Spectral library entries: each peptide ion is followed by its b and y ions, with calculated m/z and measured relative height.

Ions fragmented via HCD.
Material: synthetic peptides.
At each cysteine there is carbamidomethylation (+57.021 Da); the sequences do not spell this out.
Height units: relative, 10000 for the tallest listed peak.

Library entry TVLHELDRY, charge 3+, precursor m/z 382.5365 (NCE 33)
```
- 182.081: I = 317 [y1]
- 201.123: I = 609 [b2]
- 338.182: I = 2219 [y2]
- 416.701: I = 10000 [y6^2]
- 451.266: I = 111 [b4]
- 453.209: I = 1126 [y3]
- 473.243: I = 1241 [y7^2]
- 522.777: I = 249 [y8^2]
- 566.293: I = 3840 [y4]
- 695.336: I = 8652 [y5]
- 832.395: I = 1876 [y6]
- 945.479: I = 154 [y7]
```

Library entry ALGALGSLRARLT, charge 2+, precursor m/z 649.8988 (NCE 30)
```
- 120.066: I = 3201 [y1]
- 185.128: I = 2246 [b2]
- 233.150: I = 1028 [y2]
- 242.150: I = 5820 [b3]
- 313.187: I = 6060 [b4]
- 389.251: I = 645 [y3]
- 426.271: I = 1681 [b5]
- 437.267: I = 721 [y8^2]
- 460.288: I = 1442 [y4]
- 483.293: I = 394 [b6]
- 493.809: I = 325 [y9^2]
- 529.327: I = 512 [y10^2]
- 533.828: I = 10000 [b11^2]
- 557.838: I = 2133 [y11^2]
- 590.370: I = 4954 [b12^2]
- 614.380: I = 1024 [y12^2]
- 839.510: I = 958 [b9]
- 873.526: I = 1014 [y8]
- 1114.669: I = 461 [y11]
```

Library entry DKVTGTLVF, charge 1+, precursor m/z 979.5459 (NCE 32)
```
- 244.129: I = 3149 [b2]
- 343.198: I = 5342 [b3]
- 444.245: I = 3169 [b4]
- 501.267: I = 2007 [b5]
- 602.314: I = 4875 [b6]
- 715.398: I = 9263 [b7]
- 814.467: I = 10000 [b8]
```

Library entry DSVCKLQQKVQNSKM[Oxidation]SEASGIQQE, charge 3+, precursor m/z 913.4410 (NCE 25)
```
- 148.060: I = 2128 [y1]
- 276.119: I = 8584 [y2]
- 404.178: I = 4839 [y3]
- 574.283: I = 725 [y5]
- 593.816: I = 1633 [b10^2]
- 657.845: I = 838 [b11^2]
- 661.315: I = 943 [y6]
- 703.344: I = 1054 [b6]
- 732.352: I = 1176 [y7]
- 758.383: I = 890 [b13^2]
- 831.403: I = 1492 [b7]
- 895.948: I = 961 [b15^2]
- 939.464: I = 1052 [b16^2]
- 959.461: I = 1165 [b8]
- 1003.985: I = 2559 [b17^2]
- 1039.504: I = 3142 [b18^2]
- 1075.031: I = 1359 [y19^2]
- 1083.020: I = 2390 [b19^2]
- 1111.531: I = 2595 [b20^2]
- 1168.073: I = 10000 [b21^2]
- 1186.625: I = 826 [b10]
- 1232.102: I = 7236 [b22^2]
```

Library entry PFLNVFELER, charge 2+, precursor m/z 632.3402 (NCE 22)
```
- 175.119: I = 1281 [y1]
- 245.128: I = 10000 [b2]
- 304.162: I = 994 [y2]
- 358.213: I = 4646 [b3]
- 417.246: I = 1381 [y3]
- 453.738: I = 153 [y7^2]
- 472.255: I = 2537 [b4]
- 510.280: I = 537 [y8^2]
- 546.288: I = 2030 [y4]
- 571.324: I = 5103 [b5]
- 583.814: I = 775 [y9^2]
- 693.357: I = 9971 [y5]
- 718.392: I = 773 [b6]
- 792.425: I = 2744 [y6]
- 847.435: I = 630 [b7]
- 906.468: I = 7080 [y7]
- 960.519: I = 230 [b8]
- 1019.552: I = 8750 [y8]
- 1089.562: I = 361 [b9]
- 1166.620: I = 2023 [y9]
```